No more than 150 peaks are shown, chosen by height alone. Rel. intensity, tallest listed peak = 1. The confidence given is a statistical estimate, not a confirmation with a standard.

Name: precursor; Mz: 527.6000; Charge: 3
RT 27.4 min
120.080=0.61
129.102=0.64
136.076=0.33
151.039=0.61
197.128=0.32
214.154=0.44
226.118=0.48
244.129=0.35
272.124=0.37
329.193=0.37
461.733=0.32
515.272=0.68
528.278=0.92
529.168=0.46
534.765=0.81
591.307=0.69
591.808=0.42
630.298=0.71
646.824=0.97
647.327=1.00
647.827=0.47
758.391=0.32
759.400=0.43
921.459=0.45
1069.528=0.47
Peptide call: DGVQIFYKDWGPR [99%]
Chemical formula: C74H105N19O20
Matched intensity: 63%
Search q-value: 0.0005
Stretches of unproven order: D1-V3, G11-R13
Peak assignments: 647.327 y10-NH3++ 13C, 646.824 y10-NH3++, 534.765 y8++, 630.298 y5, 591.307 y9++, 515.272 y4, 120.080 imm. F, 647.827 y10-NH3++ 13C2, 921.459 y7, 591.808 y9++ 13C, 272.124 b3, 329.193 y3, 244.129 a3, 136.076 imm. Y, 758.391 y6

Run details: Conditions of this sample: material: biological traces on historical clothing; extract: SDS-PAGE single band, trypsin digest. Protease for the digest: trypsin. Which instrument? Orbitrap Astral.